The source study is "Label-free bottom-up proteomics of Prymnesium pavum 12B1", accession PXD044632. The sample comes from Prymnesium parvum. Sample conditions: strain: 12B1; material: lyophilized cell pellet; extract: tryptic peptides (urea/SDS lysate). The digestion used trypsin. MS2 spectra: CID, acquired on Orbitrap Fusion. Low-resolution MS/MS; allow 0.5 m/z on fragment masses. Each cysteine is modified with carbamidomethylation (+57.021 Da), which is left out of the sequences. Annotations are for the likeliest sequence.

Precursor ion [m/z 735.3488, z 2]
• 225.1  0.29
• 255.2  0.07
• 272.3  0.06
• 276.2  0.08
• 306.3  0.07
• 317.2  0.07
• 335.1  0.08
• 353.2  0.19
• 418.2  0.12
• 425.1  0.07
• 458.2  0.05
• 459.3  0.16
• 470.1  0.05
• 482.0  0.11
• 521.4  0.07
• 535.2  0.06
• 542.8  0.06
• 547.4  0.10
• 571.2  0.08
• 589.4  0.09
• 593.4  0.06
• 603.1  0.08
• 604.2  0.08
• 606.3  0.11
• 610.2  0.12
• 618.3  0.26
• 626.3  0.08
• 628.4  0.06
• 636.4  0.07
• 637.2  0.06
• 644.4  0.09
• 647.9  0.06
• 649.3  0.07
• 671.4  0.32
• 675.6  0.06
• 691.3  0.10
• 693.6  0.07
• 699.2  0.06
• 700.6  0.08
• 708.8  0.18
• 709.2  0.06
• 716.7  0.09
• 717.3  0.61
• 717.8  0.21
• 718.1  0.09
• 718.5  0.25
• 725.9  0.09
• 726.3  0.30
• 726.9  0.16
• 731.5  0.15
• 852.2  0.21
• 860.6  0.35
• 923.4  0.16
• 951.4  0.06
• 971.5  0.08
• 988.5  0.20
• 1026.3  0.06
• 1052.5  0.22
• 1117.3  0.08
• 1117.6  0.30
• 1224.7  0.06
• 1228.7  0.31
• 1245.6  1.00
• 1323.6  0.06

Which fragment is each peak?
225.1 b2
317.2 y3
335.1 b3-H2O
353.2 b3
418.2 y4
482.0 b4
547.4 y5
593.4 b5-NH3
610.2 b5
618.3 y6
726.3 parent-H2O 2+
731.5 y7
852.2 b7
860.6 y8
923.4 b8
971.5 y9-NH3
988.5 y9
1052.5 b9
1117.6 y10
1224.7 b11
1228.7 y11-NH3
1245.6 y11

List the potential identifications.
{"SHQEQELAETAAR": "99%"}

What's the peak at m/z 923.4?
The ion b8 gives the peak at m/z 923.4; it corresponds to the first 8 residues (SHQEQELA), charge 1+.

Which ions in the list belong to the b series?
b2, b3, b4, b5, b7, b8, b9 and b11.

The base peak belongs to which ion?
mz=1245.6; ion=y11; description=the last 11 residues (QEQELAETAAR), charge 1+